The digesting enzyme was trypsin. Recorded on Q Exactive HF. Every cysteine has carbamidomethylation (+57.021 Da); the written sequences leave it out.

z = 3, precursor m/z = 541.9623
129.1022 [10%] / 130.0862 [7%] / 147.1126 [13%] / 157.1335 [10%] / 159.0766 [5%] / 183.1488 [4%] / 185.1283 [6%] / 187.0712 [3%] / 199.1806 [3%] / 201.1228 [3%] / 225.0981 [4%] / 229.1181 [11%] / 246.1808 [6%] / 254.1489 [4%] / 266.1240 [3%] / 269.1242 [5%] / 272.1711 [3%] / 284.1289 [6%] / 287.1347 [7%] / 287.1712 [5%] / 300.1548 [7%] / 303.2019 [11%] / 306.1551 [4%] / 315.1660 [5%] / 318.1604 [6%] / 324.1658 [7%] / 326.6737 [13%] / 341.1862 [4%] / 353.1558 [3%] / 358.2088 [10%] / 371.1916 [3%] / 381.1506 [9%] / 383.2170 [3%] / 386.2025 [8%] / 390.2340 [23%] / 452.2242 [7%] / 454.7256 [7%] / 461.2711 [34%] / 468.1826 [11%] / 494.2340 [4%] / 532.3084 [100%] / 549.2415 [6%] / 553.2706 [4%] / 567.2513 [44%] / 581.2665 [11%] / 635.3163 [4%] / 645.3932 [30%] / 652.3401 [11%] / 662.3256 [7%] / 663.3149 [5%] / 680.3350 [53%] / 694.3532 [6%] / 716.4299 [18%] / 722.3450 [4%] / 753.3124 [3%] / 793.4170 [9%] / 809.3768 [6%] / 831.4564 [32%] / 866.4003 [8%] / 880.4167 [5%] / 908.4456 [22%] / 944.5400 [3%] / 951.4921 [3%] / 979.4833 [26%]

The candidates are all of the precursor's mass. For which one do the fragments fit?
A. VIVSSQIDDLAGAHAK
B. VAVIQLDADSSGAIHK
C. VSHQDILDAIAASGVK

The answer is C.

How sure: 99%
Ion assignments: [(147.1126, "y1"), (246.1808, "y2"), (303.2019, "y3"), (390.2340, "y4"), (461.2711, "y5"), (532.3084, "y6"), (645.3932, "y7"), (716.4299, "y8"), (831.4564, "y9"), (944.5400, "y10"), (324.1658, "b3"), (452.2242, "b4"), (567.2513, "b5"), (284.1289, "b5^2+"), (680.3350, "b6"), (793.4170, "b7"), (908.4456, "b8"), (454.7256, "b8^2+"), (979.4833, "b9"), (129.1022, "y1-18"), (130.0862, "y1-17"), (306.1551, "b3-18"), (549.2415, "b5-18"), (662.3256, "b6-18"), (663.3149, "b6-17"), (652.3401, "b13-18^2+"), (951.4921, "a9"), (157.1335, "int. AI-28"), (159.0766, "int. AS"), (185.1283, "int. AI"), (187.0712, "int. DA"), (201.1228, "int. DI-28"), (225.0981, "int. SH"), (229.1181, "int. DI"), (266.1240, "int. HQ"), (287.1347, "int. AASG"), (300.1548, "int. LDA"), (315.1660, "int. ASGV"), (353.1558, "int. SHQ"), (371.1916, "int. DAIA"), (381.1506, "int. HQD"), (468.1826, "int. SHQD"), (494.2340, "int. HQDI")]